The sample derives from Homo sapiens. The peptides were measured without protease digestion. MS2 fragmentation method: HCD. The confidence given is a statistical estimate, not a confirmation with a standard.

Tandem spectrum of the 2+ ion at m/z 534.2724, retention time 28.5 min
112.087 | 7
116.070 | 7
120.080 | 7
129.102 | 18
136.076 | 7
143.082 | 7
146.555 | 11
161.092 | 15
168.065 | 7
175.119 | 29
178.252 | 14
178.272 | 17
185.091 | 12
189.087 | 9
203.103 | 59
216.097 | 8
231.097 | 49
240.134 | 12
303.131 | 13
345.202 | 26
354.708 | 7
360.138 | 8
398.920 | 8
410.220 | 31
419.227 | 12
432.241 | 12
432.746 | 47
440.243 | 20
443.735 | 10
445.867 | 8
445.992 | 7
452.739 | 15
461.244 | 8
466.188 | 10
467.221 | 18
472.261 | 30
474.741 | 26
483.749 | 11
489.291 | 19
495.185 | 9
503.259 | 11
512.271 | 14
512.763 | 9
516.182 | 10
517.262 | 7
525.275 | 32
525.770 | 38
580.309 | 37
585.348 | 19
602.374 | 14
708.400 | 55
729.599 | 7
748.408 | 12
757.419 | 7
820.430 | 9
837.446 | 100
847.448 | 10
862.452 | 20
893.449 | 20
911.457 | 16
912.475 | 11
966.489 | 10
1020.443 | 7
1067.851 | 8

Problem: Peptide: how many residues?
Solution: 8 residues long.

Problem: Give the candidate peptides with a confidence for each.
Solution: TEEKIREY
Assignment confidence: 0.99
Close rivals: none found

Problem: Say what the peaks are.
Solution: 467.221 (y3), 580.309 (y4), 708.400 (y5), 354.708 (y5²⁺), 837.446 (y6), 419.227 (y6²⁺), 966.489 (y7), 483.749 (y7²⁺), 231.097 (b2), 360.138 (b3), 757.419 (b6), 443.735 (b7²⁺), 410.220 (y6-H2O²⁺), 474.741 (y7-H2O²⁺), 203.103 (a2), 112.087 (imm. R-NH3), 136.076 (imm. Y)

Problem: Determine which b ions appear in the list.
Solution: b2, b3, b6 and b7.

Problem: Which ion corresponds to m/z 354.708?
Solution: m/z 354.708 = y5²⁺; the last 5 residues (KIREY), charge 2+.

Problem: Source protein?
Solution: Heterogeneous nuclear ribonucleoprotein A/B (HNRNPAB, Q99729), residues 166 to 173.

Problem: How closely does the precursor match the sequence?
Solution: The theoretical m/z is 534.2720, which gives an error of +0.7 ppm.